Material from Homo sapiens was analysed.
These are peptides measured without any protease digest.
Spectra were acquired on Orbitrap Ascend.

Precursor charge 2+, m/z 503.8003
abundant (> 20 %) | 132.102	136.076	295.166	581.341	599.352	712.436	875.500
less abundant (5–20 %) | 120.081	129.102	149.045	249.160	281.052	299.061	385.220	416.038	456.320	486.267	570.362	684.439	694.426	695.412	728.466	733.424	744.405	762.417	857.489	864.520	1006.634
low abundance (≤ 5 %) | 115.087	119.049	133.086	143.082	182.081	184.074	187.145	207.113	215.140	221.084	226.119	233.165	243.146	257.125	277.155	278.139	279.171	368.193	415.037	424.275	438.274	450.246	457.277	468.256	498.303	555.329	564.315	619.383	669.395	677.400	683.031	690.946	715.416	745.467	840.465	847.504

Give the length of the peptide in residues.
The peptide is 9 residues long.

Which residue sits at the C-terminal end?
Leucine or isoleucine, L/I.

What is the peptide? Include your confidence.
AANKTIIYL
Probability: 99%

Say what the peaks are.
132.102,y1
295.166,y2
864.520,y7
143.082,b2
257.125,b3
385.220,b4
486.267,b5
599.352,b6
712.436,b7
875.500,b8
277.155,y2-H2O
368.193,b4-NH3
468.256,b5-H2O
581.341,b6-H2O
694.426,b7-H2O
695.412,b7-NH3
857.489,b8-H2O
115.087,a2
684.439,a7
847.504,a8
187.145,int TI-CO
215.140,int TI
243.146,int NK
456.320,int KTII
457.277,int NKTI
136.076,Imm-Y

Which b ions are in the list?
b2, b3, b4, b5, b6, b7 and b8.

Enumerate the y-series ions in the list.
y1, y2 and y7.

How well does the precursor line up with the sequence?
From the calculated m/z, 503.8002, an error of +0.2 ppm follows.